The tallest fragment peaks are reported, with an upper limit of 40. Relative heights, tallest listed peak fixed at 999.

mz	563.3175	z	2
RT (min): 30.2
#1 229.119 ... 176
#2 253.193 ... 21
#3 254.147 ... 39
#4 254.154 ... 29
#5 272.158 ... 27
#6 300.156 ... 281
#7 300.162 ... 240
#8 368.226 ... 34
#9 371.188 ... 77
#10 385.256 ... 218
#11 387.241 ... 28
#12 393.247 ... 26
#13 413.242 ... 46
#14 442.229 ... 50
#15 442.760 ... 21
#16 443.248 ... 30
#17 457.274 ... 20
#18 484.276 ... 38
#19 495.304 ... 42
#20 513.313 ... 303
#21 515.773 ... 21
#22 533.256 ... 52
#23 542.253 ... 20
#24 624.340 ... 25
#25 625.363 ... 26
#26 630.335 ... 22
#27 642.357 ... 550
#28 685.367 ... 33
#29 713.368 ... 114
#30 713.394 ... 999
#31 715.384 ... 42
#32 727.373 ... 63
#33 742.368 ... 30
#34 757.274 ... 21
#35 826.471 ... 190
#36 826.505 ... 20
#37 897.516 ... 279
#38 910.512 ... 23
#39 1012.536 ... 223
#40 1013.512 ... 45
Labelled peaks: 385.256: y3 +PLR, 513.313: y4 +Q, 642.357: y5 +E, 713.394: y6 +A, 826.471: y7 +L, 897.516: y8 +A, 1012.536: y9 +D, 229.119: b2 +LD, 300.156: b3 +A, 413.242: b4 +L, 484.276: b5 +A, 368.226: y3-NH3, 495.304: y4-H2O, 624.340: y5-H2O, 272.158: a3, 442.229: internal-LAEQ
Proposed peptide: LDALAEQPLR, 99%
PTMs: none
Molecular formula: C49H84N14O16
Mass error: +1.3 ppm
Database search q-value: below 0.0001
Protein: AtzE family amidohydrolase (CCNA_02696, A0A0H3CAH9)
Precursor neutral mass: 1124.620 Da
Residues whose order the peaks leave open: P8-R10

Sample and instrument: The sample under study is from Caulobacter vibrioides NA1000. Sample details: strain: NA1000; medium: PYE. The proteins underwent trypsin digestion. Tandem mass spectra were obtained on timsTOF Pro.